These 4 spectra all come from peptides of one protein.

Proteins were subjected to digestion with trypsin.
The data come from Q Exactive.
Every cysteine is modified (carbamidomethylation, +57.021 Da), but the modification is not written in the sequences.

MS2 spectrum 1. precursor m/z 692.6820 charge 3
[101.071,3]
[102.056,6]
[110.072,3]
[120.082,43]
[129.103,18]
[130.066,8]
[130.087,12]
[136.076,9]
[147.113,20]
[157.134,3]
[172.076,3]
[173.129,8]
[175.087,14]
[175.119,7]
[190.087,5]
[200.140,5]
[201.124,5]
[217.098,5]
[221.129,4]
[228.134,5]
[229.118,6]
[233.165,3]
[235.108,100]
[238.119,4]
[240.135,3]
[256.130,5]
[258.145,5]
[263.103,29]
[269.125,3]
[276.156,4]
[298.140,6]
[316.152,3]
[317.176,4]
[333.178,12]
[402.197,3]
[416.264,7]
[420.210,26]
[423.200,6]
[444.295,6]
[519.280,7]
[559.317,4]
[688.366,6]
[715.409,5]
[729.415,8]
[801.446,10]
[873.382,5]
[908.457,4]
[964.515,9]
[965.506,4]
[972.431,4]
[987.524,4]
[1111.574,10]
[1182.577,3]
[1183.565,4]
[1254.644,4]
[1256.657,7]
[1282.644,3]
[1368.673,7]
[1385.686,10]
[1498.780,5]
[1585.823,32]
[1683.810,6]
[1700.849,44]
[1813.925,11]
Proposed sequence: DFIDSIEQNREPLVSGEK 99%
Matched peaks: a2 235.108; y15 1700.849; immonium F 120.082; y14 1585.823; b2 263.103; y4 420.210; y1 147.113; y1-H2O 129.103; y1-NH3 130.087; y3 333.178; y16 1813.925; y10-NH3 1111.574; y7 729.415; internal-SI-CO 173.129; y5 519.280; y12-NH3 1368.673; y11 1256.657; immonium E 102.056; internal-ID 229.118; y15-NH3 1683.810; y13 1498.780; y2-H2O 258.145; internal-SI 201.124; y2 276.156; y4-H2O 402.197; immonium Q 101.071; y3-NH3 316.152

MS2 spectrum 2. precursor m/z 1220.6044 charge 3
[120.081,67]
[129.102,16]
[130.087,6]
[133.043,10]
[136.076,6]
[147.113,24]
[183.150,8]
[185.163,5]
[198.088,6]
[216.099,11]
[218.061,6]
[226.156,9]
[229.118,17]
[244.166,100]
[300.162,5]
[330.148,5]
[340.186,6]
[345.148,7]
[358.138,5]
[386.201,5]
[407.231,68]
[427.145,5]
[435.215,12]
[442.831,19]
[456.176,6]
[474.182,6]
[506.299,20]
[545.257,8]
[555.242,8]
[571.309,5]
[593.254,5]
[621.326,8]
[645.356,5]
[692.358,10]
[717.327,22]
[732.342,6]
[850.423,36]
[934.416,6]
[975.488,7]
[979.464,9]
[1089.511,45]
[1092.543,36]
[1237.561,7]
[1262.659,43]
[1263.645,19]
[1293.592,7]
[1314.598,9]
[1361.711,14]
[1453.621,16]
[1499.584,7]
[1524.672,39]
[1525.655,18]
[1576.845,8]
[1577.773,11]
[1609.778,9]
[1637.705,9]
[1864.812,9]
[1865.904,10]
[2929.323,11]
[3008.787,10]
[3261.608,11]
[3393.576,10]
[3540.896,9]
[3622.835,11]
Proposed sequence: FMRPIEAEDFGCAIVEFASGAVGIIEGTADVYPK 99%
Matched peaks: y2 244.166; y3 407.231; immonium F 120.081; b9 1089.511; y12 1262.659; b13 1524.672; y8 850.423; y10 1092.543; y1 147.113; y4 506.299; internal-VE 229.118; b12 1453.621; y1-H2O 129.102; y13 1361.711; b3 435.215; internal-ASG 216.099; b30^2+ 1577.773; y6 692.358; immonium C(cam) 133.043; y9 979.464; y2-H2O 226.156; y16 1576.845; b9^2+ 545.257; y5 621.326; b11 1293.592; internal-PIE 340.186; immonium Y 136.076; internal-ASG-H2O 198.088; y1-NH3 130.087; internal-GC 218.061; b5 645.356

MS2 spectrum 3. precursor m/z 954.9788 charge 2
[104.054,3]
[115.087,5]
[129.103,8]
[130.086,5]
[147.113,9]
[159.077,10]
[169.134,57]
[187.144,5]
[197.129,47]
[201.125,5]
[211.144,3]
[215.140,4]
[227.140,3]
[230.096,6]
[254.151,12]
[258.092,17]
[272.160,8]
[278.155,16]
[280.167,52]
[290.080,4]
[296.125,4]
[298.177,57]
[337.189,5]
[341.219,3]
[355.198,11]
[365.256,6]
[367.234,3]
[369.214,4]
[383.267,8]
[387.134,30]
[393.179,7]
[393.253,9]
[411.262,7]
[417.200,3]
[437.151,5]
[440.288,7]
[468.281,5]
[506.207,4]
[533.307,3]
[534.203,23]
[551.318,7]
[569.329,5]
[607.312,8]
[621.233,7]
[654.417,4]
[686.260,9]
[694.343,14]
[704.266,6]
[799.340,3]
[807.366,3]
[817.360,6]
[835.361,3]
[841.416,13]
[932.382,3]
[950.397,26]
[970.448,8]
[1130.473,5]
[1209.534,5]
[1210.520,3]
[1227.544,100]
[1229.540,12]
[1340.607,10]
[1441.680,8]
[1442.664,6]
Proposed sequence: TGLPVTLPCEFSTLDMK 99%
Matched peaks: y10 1227.544; internal-PVT 298.177; internal-PVT-H2O 280.167; internal-PCE 387.134; internal-PCEF 534.203; y2 278.155; y6 694.343; y7 841.416; b3-H2O 254.151; b2 159.077; y11 1340.607; y1 147.113; y8 970.448; y1-H2O 129.103; y5 607.312; y12 1441.680; b3 272.160; internal-LPVT 411.262; y3 393.179; b6-H2O 551.318; internal-PCEFS 621.233; a5 440.288; b6 569.329; y1-NH3 130.086; internal-CEF 437.151; y10-H2O 1209.534; b5 468.281; y9 1130.473; b4 369.214; internal-STLD 417.200; internal-GLPV 367.234; a4 341.219; y10-NH3 1210.520; immonium M 104.054

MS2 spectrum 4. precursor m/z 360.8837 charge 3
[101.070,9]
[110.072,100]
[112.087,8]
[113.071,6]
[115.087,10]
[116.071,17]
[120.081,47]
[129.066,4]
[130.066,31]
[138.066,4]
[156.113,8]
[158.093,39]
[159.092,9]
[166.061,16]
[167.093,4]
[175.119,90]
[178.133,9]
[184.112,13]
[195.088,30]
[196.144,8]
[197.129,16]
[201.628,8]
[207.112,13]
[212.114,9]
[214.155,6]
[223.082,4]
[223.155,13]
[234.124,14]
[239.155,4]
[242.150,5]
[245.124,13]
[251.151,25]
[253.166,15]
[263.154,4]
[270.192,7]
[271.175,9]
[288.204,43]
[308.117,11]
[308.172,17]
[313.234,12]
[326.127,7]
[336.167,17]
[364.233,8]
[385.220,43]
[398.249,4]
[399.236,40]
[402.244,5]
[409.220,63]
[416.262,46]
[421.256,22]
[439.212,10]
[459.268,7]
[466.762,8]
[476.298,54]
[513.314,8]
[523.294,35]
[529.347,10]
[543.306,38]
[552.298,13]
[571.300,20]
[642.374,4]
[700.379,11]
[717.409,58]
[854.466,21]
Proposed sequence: ILHGMIQIR 99%
Matched peaks: immonium H 110.072; y1 175.119; y6 717.409; y3 416.262; y2 288.204; y3-NH3 399.236; y1-NH3 158.093; internal-HG 195.088; internal-LH 251.151; b4 421.256; y7 854.466; internal-LHG 308.172; internal-LH-CO 223.155; b5 552.298; y6-NH3 700.379; internal-LHGM 439.212; y4 529.347; immonium Q 101.070; y2-NH3 271.175; b3 364.233; immonium R-NH3 112.087; internal-HGM 326.127; y2-H2O 270.192; internal-IQ-CO 214.155; internal-IQ 242.150; y3-H2O 398.249; internal-HG-CO 167.093

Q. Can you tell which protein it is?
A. Gfo/Idh/MocA family oxidoreductase (FUT82_08630, A0A0B7GSE8, Treponema phagedenis).

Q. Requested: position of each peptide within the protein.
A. ILHGMIQIR (151-159), FMRPIEAEDFGCAIVEFASGAVGIIEGTADVYPK (212-245), DFIDSIEQNREPLVSGEK (310-327), TGLPVTLPCEFSTLDMK (344-360).

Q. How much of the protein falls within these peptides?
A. Residues covered: 78; residues in the protein: 363; coverage: 21%.